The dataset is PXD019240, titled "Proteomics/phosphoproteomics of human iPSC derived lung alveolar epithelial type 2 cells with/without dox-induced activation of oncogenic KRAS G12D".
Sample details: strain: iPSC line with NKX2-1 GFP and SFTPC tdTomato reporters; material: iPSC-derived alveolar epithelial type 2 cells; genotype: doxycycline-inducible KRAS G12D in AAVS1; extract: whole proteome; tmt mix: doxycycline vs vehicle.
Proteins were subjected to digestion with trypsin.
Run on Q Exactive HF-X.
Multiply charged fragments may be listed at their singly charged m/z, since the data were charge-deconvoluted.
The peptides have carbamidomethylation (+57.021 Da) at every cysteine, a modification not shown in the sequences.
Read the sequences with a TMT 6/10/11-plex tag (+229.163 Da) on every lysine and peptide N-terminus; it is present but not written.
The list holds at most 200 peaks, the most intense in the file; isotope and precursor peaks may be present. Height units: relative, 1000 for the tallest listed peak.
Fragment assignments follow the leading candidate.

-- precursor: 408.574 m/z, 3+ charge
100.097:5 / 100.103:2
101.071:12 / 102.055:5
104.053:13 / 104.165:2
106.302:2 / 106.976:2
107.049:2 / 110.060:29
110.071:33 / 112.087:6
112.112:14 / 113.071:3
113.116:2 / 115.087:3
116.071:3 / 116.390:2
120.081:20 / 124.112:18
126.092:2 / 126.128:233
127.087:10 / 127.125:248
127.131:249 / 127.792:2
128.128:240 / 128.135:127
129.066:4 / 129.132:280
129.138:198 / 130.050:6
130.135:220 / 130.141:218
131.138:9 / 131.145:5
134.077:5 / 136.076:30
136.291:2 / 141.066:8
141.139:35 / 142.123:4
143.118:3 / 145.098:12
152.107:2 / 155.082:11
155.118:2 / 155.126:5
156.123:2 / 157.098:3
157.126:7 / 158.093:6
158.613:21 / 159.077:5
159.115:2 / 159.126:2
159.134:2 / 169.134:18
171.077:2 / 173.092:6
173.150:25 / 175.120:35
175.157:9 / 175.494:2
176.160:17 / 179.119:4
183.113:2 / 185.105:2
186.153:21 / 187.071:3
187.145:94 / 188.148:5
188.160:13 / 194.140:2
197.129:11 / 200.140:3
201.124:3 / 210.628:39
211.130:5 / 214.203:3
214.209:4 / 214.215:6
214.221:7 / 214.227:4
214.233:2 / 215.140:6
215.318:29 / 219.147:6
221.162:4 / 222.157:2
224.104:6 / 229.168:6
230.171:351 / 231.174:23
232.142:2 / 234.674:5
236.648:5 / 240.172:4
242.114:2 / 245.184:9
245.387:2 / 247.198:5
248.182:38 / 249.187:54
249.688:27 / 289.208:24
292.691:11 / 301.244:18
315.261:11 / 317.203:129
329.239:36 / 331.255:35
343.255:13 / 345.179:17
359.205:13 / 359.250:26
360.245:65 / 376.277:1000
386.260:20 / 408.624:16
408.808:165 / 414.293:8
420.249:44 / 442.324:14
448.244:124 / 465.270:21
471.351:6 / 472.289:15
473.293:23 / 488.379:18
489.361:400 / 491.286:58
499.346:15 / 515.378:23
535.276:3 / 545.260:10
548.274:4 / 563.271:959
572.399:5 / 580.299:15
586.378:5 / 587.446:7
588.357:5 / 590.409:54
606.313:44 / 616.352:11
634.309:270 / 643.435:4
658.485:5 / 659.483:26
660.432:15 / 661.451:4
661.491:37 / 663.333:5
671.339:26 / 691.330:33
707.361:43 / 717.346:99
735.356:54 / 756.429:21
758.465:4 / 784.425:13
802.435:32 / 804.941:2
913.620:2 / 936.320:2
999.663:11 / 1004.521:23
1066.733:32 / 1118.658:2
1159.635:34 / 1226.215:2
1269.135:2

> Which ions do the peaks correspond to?
376.277 is y1; 489.361 is y2; 245.184 is y2 2+; 590.409 is y3; 661.451 is y4; 317.203 is b1; 448.244 is b2; 563.271 is b3; 634.309 is b4; 735.356 is b5; 359.250 is y1-NH3; 471.351 is y2-H2O; 572.399 is y3-H2O; 643.435 is y4-H2O; 758.465 is y5-H2O; 545.260 is b3-H2O; 717.346 is b5-H2O; 289.208 is a1; 420.249 is a2; 535.276 is a3; 606.313 is a4; 707.361 is a5; 145.098 is int AT-CO; 155.082 is int AT-H2O; 159.077 is int DA-CO; 173.092 is int AT; 187.071 is int DA; 187.145 is int TL-CO; 197.129 is int TL-H2O; 215.140 is int TL; 104.053 is immonium M; 230.171 is tag ion; 126.128 is tag reporter; 127.125 is tag reporter; 127.131 is tag reporter; 128.128 is tag reporter; 128.135 is tag reporter; 129.132 is tag reporter; 129.138 is tag reporter; 130.135 is tag reporter; 130.141 is tag reporter; 131.138 is tag reporter; 131.145 is tag reporter; 188.148 is int TL-CO M+1; 231.174 is tag ion M+1

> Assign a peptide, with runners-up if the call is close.
SMDATLK, 0.99

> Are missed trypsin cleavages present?
The peptide contains none.

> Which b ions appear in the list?
b1, b2, b3, b4 and b5.

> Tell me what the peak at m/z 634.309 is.
Ion: b4. m/z: 634.309. Corresponds to the first 4 residues (SMDA), charge 1+.